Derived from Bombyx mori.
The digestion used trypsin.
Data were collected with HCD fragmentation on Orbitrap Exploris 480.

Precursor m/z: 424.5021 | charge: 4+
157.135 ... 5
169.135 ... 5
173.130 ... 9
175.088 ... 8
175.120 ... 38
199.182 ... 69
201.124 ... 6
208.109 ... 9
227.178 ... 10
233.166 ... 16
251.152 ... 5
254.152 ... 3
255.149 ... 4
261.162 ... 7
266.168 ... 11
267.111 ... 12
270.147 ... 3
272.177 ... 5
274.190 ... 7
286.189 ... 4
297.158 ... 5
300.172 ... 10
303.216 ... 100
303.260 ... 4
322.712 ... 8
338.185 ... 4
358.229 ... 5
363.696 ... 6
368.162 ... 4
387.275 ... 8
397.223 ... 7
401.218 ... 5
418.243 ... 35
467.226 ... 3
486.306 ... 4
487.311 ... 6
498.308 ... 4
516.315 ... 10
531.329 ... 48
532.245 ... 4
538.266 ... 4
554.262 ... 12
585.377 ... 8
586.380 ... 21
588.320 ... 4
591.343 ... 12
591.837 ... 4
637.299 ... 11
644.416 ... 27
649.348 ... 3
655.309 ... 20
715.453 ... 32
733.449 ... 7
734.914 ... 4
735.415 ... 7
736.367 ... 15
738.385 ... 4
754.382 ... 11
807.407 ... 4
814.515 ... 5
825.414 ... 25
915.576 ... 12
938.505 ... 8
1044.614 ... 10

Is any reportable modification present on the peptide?
Negative.

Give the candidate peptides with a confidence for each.
- LISSLHETVALLDKR [secure]

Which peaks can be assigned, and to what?
y2 (303.22), a2 (199.18), y4 (531.33), y1 (175.12), y3 (418.24), y6 (715.45), y5 (644.42), y10++ (591.34), y8 (915.58), internal HE (267.11), y4++ (266.17), b2 (227.18), y9 (1044.61), internal IS-CO (173.13), y5++ (322.71), y13++ isotope (735.42), internal IS (201.12), internal LH (251.15), y6++ (358.23), y7 (814.52), y3-NH3 (401.22), y7+++ (272.18), y13++ (734.91), internal SLH (338.19), internal HET (368.16), y2-NH3 (286.19), internal SLHE (467.23)